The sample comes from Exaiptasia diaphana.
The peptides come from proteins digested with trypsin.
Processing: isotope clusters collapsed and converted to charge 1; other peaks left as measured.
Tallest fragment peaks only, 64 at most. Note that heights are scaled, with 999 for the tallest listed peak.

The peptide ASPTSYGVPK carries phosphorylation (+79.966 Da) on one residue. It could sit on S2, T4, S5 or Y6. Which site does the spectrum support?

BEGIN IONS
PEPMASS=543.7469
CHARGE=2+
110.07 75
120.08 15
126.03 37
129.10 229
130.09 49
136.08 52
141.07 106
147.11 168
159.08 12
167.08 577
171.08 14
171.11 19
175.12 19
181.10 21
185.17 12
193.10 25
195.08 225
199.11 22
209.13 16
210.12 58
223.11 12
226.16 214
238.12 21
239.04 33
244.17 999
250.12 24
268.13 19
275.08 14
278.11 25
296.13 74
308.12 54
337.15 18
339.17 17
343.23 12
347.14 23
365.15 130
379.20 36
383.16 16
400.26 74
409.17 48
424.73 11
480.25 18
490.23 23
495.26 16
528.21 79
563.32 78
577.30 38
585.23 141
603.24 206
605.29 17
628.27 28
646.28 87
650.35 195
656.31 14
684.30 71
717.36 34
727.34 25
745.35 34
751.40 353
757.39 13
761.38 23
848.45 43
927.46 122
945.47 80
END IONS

Modified at S2: AS[+79.9663]PTSYGVPK. b2 at 239.04, y7 at 751.40 and y8 at 848.45: consistent with S2, not with T4. Take y6 at 650.35, y7 at 751.40 and y8 at 848.45: this evidence fits S2 and not S5. Ion(s) y5 at 563.32, y6 at 650.35 and y7 at 751.40: match for S2, no match for Y6.

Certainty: very high, 99%
Matched peaks: [(147.11, "y1"), (244.17, "y2"), (343.23, "y3"), (400.26, "y4"), (563.32, "y5"), (650.35, "y6"), (751.40, "y7"), (848.45, "y8"), (424.73, "y8++"), (239.04, "b2"), (129.10, "y1-H2O"), (130.09, "y1-NH3"), (226.16, "y2-H2O"), (141.07, "b2-H3PO4"), (238.12, "b3-H3PO4"), (339.17, "b4-H3PO4"), (646.28, "b7-H3PO4"), (745.35, "b8-H3PO4"), (171.11, "int. PT-CO"), (181.10, "int. PT-H2O"), (199.11, "int. PT"), (308.12, "int. SYG"), (409.17, "int. TSYG"), (605.29, "int. PTSYGV"), (136.08, "immonium Y")]